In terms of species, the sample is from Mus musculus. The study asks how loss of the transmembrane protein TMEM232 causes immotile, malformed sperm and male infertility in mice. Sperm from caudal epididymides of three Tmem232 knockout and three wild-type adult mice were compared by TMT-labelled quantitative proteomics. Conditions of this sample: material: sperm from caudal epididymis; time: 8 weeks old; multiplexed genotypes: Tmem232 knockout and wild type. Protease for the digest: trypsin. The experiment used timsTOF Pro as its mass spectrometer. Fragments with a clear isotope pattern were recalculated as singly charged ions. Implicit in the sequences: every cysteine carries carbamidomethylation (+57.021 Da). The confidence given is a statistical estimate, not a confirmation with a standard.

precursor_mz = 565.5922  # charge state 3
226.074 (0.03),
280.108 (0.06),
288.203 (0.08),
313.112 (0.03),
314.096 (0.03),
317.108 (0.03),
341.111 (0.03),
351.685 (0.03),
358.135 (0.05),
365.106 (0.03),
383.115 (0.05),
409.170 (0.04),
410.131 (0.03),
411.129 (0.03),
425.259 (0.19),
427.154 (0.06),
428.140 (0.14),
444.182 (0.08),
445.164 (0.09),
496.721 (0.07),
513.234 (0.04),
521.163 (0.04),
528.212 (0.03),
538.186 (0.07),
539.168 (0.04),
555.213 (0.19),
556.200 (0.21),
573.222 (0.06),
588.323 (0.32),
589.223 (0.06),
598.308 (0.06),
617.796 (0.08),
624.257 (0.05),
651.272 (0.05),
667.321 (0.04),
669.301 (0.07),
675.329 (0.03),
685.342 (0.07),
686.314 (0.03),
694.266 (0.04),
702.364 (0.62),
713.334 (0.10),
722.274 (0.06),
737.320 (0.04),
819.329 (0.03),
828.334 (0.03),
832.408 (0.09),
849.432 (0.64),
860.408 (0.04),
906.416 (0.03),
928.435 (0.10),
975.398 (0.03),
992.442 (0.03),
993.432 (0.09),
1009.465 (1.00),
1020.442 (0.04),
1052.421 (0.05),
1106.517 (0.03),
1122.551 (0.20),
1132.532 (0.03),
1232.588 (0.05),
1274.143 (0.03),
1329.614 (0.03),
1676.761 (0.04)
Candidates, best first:
  QSDNQICFNYHIR | 0.99
Modifications: only the fixed ones
Formula: C72H107N23O23S
Theoretical neutral mass: 1693.7631 Da
Precursor mass error: -4.9 ppm
Share of listed intensity explained: 70%
Protein: Mucin-2 (Muc5b, E9Q5I3)
Protein positions: 2761-2773
Organism: Mus musculus
Observed mass: 1693.755 Da
Order taken from the database: Q1-N4, I12-R13
Labelled peaks: 288.203 [y2]; 313.112 [b3-H2O]; 314.096 [b3-NH3]; 317.108 [internal SDN]; 351.685 [y5^2]; 358.135 [internal DNQ]; 425.259 [y3]; 427.154 [b4-H2O]; 428.140 [b4-NH3]; 445.164 [b4]; 496.721 [y7-NH3^2]; 555.213 [b5-H2O]; 556.200 [b5-NH3]; 573.222 [b5]; 588.323 [y4]; 685.342 [y5-NH3]; 686.314 [b6]; 702.364 [y5]; 828.334 [b7-H2O]; 832.408 [y6-NH3]; 849.432 [y6]; 975.398 [b8-H2O]; 992.442 [y7-NH3]; 1009.465 [y7]; 1122.551 [y8]